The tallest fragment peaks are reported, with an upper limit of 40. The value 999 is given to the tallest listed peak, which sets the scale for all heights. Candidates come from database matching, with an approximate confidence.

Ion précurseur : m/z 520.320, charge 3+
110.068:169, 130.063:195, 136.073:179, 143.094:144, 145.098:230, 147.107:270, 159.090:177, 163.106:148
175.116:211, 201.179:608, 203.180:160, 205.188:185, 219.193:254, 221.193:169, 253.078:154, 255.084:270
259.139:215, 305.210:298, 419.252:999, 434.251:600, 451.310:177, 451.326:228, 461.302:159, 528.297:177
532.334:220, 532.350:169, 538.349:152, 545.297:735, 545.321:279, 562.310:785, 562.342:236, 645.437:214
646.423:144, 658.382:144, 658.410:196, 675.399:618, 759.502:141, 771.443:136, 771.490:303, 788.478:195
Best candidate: [iTRAQ8plex]-EQLIIIPTATR
Reliability: high, 99%
Also possible: nothing close
PTMs: an iTRAQ 8-plex tag on the N-terminus
Calculated monoisotopic mass: 1557.9397 Da
Matched intensity: 36%
Backbone bonds with an ion: 7 of 10
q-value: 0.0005
Observed mass: 1557.938 Da
Fragment assignments: 175.116 -> y1, 259.139 -> y2-NH3, 305.210 -> whole tag, 434.251 -> b1, 545.297 -> y5, 562.310 -> b2, 658.382 -> y6, 675.399 -> b3, 771.443 -> b4-NH3, 788.478 -> b4

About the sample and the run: Species: Arachis hypogaea. The sample: run type: fraction series; material: shell; extract: high-pH reversed-phase peptide fraction; itraq channels: mixed treatment conditions. Enzymatic digestion was performed using trypsin. Instrument used: TripleTOF 5600.